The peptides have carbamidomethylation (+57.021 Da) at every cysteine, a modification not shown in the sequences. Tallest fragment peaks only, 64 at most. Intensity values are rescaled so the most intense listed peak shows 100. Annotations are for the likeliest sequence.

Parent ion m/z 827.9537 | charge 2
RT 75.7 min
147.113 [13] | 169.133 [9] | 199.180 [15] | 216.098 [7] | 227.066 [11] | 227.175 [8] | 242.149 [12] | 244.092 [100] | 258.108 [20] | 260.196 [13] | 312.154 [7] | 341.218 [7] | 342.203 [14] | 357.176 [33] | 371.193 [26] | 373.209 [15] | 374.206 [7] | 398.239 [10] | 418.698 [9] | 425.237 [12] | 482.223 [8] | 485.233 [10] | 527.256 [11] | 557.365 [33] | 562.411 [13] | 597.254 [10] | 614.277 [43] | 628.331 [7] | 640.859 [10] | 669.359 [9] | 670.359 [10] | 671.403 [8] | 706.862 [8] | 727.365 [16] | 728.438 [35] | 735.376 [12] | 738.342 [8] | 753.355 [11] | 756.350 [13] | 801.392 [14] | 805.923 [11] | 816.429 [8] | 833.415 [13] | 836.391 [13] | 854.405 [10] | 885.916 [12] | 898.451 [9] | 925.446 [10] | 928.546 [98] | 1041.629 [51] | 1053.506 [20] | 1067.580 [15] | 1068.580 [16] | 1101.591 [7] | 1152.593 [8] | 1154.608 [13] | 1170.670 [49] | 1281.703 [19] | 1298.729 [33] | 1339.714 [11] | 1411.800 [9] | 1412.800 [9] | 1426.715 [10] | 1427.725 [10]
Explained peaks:
* 147.113 = y1
* 260.196 = y2
* 557.365 = y5
* 671.403 = y6
* 928.546 = y9
* 1041.629 = y10
* 1170.670 = y11
* 1298.729 = y12
* 1411.800 = y13
* 244.092 = b2
* 357.176 = b3
* 485.233 = b4
* 614.277 = b5
* 727.365 = b6
* 1281.703 = y12-NH3
* 640.859 = y12-H2O^2
* 227.066 = b2-NH3
* 597.254 = b5-NH3
* 216.098 = a2
* 242.149 = int(QI)
* 258.108 = int(QE)
* 342.203 = int(EIV)
* 371.193 = int(IQE)
* 1412.800 = y13 iso1
First choice: DQIQEIVTGNPTVIK
Reliability: 0.99
Modified residues: none
Chemical formula: C72H123N19O25
Precursor mass error: -0.5 ppm
Observed mass: 1653.893 Da
Stretches of unproven order: D1-Q2, V7-G9, P11-V13

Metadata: The sample derives from Homo sapiens. Conditions of this sample: strain: NB4; material: cells; medium: RPMI-1640; method: label-free nanoLC-MS/MS, Q Exactive, Top10 HCD. Fragmentation technique: HCD.